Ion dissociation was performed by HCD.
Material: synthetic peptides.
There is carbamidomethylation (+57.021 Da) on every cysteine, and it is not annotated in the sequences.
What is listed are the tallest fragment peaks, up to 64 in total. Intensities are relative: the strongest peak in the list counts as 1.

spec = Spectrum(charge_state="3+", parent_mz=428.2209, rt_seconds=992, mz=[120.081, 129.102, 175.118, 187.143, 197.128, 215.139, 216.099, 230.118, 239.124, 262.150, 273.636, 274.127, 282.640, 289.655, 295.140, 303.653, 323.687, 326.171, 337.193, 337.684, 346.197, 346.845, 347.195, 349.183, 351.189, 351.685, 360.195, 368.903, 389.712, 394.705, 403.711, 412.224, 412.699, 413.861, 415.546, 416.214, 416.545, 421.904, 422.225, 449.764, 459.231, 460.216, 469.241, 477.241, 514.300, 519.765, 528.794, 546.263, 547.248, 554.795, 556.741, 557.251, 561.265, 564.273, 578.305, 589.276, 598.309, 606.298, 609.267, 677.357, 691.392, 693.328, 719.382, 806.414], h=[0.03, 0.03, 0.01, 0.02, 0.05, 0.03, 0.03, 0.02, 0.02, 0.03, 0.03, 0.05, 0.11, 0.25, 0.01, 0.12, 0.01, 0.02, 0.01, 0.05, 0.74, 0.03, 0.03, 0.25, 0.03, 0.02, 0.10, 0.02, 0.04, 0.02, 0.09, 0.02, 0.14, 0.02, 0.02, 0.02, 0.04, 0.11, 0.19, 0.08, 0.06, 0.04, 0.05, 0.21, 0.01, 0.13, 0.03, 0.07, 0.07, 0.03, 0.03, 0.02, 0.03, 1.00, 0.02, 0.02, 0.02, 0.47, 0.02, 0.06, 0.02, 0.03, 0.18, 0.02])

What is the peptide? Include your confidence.
SSRQFISQSSR
Assignment confidence: 99%

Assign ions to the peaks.
175.118 is y1 | 262.150 is y2 | 349.183 is y3 | 477.241 is y4 | 239.124 is y4++ | 564.273 is y5 | 282.640 is y5++ | 677.357 is y6 | 554.795 is y9++ | 598.309 is y10++ | 459.231 is b4 | 230.118 is b4++ | 606.298 is b5 | 303.653 is b5++ | 719.382 is b6 | 360.195 is b6++ | 806.414 is b7 | 403.711 is b7++ | 460.216 is y4-NH3 | 546.263 is y5-H2O | 547.248 is y5-NH3 | 273.636 is y5-H2O++ | 274.127 is y5-NH3++ | 589.276 is b5-NH3 | 295.140 is b5-NH3++ | 351.189 is b6-H2O++ | 351.685 is b6-NH3++ | 394.705 is b7-H2O++ | 578.305 is a5 | 691.392 is a6 | 216.099 is int. SQ | 416.214 is int. ISQS | 120.081 is F immonium

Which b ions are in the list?
b4, b5, b6 and b7.

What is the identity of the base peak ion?
The peak at m/z 564.273 comes from y5, that is, the last 5 residues (SQSSR), charge 1+.